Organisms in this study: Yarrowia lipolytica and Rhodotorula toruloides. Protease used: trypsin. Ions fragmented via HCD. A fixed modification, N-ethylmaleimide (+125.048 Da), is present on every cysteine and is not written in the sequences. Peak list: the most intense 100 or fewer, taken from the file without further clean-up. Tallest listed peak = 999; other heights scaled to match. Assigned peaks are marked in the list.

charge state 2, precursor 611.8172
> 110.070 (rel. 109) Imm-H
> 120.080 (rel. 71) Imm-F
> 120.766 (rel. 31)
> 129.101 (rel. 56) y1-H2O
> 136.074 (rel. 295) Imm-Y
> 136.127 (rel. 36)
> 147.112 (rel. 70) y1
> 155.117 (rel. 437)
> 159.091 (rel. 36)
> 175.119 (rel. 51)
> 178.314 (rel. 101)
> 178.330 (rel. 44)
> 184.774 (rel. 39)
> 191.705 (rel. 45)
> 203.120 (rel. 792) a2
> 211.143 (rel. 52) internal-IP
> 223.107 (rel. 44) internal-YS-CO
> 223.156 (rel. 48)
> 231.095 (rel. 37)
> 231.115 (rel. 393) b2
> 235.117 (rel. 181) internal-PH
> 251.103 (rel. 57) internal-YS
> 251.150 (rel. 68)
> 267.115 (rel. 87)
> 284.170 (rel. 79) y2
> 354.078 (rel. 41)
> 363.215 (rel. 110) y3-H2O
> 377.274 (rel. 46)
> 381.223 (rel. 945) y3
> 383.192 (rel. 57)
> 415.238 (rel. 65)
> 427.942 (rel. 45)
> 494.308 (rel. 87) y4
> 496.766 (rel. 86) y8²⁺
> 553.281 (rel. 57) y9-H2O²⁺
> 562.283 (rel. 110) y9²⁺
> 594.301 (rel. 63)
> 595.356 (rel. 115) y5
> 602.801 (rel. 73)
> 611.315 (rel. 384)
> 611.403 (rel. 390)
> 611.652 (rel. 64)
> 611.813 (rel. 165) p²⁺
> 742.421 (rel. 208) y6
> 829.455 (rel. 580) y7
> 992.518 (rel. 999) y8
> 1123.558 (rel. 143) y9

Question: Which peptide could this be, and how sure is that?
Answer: VMYSFTIPHK
Probability: 99%
Runners-up: none close